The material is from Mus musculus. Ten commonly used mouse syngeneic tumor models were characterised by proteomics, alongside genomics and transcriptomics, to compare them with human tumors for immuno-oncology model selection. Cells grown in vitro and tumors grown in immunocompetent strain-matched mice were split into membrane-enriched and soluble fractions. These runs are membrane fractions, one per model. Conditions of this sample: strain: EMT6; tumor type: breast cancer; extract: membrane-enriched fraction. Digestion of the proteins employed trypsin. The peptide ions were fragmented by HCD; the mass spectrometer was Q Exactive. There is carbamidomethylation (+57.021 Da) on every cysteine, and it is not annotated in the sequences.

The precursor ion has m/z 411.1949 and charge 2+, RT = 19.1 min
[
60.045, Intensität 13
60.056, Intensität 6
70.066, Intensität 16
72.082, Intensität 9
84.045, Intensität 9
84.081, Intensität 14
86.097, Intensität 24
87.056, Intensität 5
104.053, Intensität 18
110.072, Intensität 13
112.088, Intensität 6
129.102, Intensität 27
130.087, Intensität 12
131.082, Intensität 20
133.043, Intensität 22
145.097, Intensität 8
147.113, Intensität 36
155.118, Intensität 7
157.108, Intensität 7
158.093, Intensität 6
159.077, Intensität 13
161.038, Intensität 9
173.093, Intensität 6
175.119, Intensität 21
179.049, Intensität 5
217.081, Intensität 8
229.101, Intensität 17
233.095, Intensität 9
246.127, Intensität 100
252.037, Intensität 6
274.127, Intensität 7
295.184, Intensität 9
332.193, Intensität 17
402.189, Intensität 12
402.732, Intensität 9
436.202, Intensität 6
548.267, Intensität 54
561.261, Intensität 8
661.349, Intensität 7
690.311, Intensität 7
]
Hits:
* CISEGQK 98%
Modified residues: only the fixed ones | Chemical formula: C32H56N10O13S | Monoisotopic mass: 820.3749 Da | Intensity explained: 58% | Bonds covered: 4 of 6 | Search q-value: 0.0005 | Source protein: Cell growth-regulating nucleolar protein (Lyar, Q08288) | Species: Mus musculus | Observed mass: 820.375 Da | Residues whose order the peaks leave open: S3-E4, G5-Q6
Ions assigned:
- imm S, 60.045
- imm E-H2O, 84.045
- imm K-NH3, 84.081
- imm L/I, 86.097
- y1-H2O, 129.102
- y1-NH3, 130.087
- a1, 133.043
- y1, 147.113
- int(SE), 217.081
- a2, 246.127
- y3, 332.193
- parent-H2O^2, 402.189
- y5, 548.267
- y6, 661.349